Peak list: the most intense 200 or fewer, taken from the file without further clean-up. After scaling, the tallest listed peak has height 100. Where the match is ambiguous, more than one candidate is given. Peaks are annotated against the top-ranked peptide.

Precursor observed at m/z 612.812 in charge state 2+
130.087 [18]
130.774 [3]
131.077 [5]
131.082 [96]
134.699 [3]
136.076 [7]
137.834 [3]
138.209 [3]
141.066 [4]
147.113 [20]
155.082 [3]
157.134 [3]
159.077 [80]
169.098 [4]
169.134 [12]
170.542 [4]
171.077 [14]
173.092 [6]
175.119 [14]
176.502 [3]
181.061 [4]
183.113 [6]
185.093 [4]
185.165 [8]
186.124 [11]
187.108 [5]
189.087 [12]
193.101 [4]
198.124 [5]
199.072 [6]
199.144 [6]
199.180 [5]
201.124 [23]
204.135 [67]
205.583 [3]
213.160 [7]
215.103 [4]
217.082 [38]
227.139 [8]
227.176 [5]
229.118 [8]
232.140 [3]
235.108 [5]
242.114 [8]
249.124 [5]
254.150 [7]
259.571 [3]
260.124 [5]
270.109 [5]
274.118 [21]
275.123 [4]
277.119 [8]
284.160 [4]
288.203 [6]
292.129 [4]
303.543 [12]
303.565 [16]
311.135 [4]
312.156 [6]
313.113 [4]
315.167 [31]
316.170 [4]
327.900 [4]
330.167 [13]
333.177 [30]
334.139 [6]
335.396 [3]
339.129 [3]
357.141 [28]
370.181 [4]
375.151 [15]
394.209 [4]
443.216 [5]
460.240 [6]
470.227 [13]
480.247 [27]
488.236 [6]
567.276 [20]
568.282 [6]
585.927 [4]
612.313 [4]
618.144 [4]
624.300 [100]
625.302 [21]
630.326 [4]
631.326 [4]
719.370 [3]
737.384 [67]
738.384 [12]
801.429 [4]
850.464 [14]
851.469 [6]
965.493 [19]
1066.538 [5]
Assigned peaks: 147.113 y(1); 204.135 y(2); 333.177 y(3); 480.247 y(4); 567.276 y(5); 624.300 y(6); 737.384 y(7); 850.464 y(8); 965.493 y(9); 1066.538 y(10); 159.077 b(2); 260.124 b(3); 375.151 b(4); 488.236 b(5); 130.087 y(1)-NH3; 186.124 y(2)-H2O; 187.108 y(2)-NH3; 315.167 y(3)-H2O; 719.370 y(7)-H2O; 141.066 b(2)-H2O; 242.114 b(3)-H2O; 357.141 b(4)-H2O; 470.227 b(5)-H2O; 131.082 a(2); 460.240 a(5); 155.082 int(AT-H2O); 173.092 int(AT); 189.087 int(TD-CO); 199.072 int(TD-H2O); 199.180 int(LL-CO); 201.124 int(DL-CO); 217.082 int(TD); 227.176 int(LL); 229.118 int(DL); 235.108 int(SF); 249.124 int(FE-CO); 274.118 int(GSF-H2O); 277.119 int(FE); 292.129 int(GSF); 312.156 int(TDL-H2O); 330.167 int(TDL); 334.139 int(FEG); 275.123 int(GSF-H2O) iso1; 316.170 y(3)-H2O iso1; 568.282 y(5) iso1; 625.302 y(6) iso1; 738.384 y(7) iso1; 851.469 y(8) iso1
Suggested sequence: SATDLLGSFEGK (confident, 99%)
Molecular formula: C53H85N13O20
Monoisotopic mass: 1223.6034 Da
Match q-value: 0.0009
Source protein: Coiled-coil domain-containing protein 80 (CCDC80, A0A9L0R697)
Protein positions: 659-670
Species: Equus caballus
Measured neutral mass: 1223.609 Da
Residues the ladder does not order: S1-A2

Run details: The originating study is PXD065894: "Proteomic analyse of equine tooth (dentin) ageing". This one is from Equus caballus. Recorded for this sample: material: dentin. Proteolysis was carried out with trypsin. The instrument used was Q Exactive HF.